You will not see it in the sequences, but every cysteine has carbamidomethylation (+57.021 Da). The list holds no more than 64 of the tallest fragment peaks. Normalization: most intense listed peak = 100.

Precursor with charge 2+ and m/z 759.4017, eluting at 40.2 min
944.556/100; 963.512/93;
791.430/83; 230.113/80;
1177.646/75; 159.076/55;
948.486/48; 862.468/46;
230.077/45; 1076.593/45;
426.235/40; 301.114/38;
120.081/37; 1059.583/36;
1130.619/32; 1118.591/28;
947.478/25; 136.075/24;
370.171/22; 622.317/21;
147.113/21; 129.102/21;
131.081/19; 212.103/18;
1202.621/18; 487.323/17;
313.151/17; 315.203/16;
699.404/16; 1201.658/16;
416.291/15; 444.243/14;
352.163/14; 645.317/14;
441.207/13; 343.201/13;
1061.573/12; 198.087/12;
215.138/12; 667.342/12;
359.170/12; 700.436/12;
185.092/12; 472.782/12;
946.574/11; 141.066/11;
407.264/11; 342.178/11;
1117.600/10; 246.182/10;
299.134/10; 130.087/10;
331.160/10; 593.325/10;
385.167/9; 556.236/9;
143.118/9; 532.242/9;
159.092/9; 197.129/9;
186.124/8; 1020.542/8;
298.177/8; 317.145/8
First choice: GTGTAADPFNVAGIVK (high, 99%)
Modified residues: none | Formula: C67H108N18O22 | Calculated monoisotopic mass: 1516.7886 Da | Precursor error: +0.2 ppm | Intensity explained: 41% | Cleavages seen: 10 of 15 | Measured neutral mass: 1516.789 Da
Matched peaks:
944.556/100 [y9]; 963.512/93 [unknown];
791.430/83 [unknown]; 230.113/80 [int. GTA];
1177.646/75 [unknown]; 159.076/55 [b2];
948.486/48 [unknown]; 862.468/46 [unknown];
230.077/45 [unknown]; 1076.593/45 [unknown];
426.235/40 [unknown]; 301.114/38 [unknown];
120.081/37 [Imm-F]; 1059.583/36 [y10];
1130.619/32 [y11]; 1118.591/28 [unknown];
947.478/25 [unknown]; 136.075/24 [unknown];
370.171/22 [b5-18]; 622.317/21 [unknown];
147.113/21 [y1]; 129.102/21 [y1-18];
131.081/19 [a2]; 212.103/18 [int. GTA-18];
1202.621/18 [unknown]; 487.323/17 [y5];
313.151/17 [unknown]; 315.203/16 [unknown];
699.404/16 [unknown]; 1201.658/16 [y12];
416.291/15 [y4]; 444.243/14 [unknown];
352.163/14 [unknown]; 645.317/14 [unknown];
441.207/13 [b6-18]; 343.201/13 [unknown];
1061.573/12 [unknown]; 198.087/12 [b3-18];
215.138/12 [unknown]; 667.342/12 [unknown];
359.170/12 [int. PFN]; 700.436/12 [y7];
185.092/12 [unknown]; 472.782/12 [y9(2+)];
946.574/11 [unknown]; 141.066/11 [b2-18];
407.264/11 [unknown]; 342.178/11 [int. NVAG];
1117.600/10 [unknown]; 246.182/10 [y2];
299.134/10 [b4-18]; 130.087/10 [y1-17];
331.160/10 [int. TGTA]; 593.325/10 [unknown];
385.167/9 [unknown]; 556.236/9 [b7-18];
143.118/9 [unknown]; 532.242/9 [unknown];
159.092/9 [unknown]; 197.129/9 [unknown];
186.124/8 [unknown]; 1020.542/8 [unknown];
298.177/8 [unknown]; 317.145/8 [b4]

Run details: Digestion of the proteins employed trypsin. Note that the data were acquired on Q Exactive HF with HCD fragmentation.